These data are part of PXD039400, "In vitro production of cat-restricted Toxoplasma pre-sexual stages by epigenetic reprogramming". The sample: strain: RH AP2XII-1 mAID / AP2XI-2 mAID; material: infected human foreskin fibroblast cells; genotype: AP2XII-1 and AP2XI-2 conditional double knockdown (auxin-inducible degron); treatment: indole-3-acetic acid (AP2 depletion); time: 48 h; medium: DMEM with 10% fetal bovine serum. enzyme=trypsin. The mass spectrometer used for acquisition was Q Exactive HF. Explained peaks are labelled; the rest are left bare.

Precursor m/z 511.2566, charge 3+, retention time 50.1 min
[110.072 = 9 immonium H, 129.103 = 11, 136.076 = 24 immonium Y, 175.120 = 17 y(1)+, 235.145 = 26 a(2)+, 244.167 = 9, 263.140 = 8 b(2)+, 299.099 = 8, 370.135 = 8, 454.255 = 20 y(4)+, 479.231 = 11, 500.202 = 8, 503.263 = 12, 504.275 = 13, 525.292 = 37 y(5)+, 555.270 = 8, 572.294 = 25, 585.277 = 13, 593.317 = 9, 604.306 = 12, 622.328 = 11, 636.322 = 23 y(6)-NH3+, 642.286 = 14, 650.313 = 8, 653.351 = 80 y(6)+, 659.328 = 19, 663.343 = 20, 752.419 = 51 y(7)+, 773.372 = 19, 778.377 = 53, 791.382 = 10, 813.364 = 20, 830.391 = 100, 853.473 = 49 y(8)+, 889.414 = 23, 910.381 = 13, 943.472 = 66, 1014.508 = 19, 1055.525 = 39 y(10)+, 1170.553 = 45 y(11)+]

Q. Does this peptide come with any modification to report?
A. The answer is no.

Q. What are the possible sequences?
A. YVVDSDTVQAHAAR
Estimated probability: 99%

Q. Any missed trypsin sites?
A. Missed cleavages: none.

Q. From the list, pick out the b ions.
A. b2.

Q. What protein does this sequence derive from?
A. Synaptopodin-2 (SYNPO2, Q9UMS6, Homo sapiens), residues 886 to 899.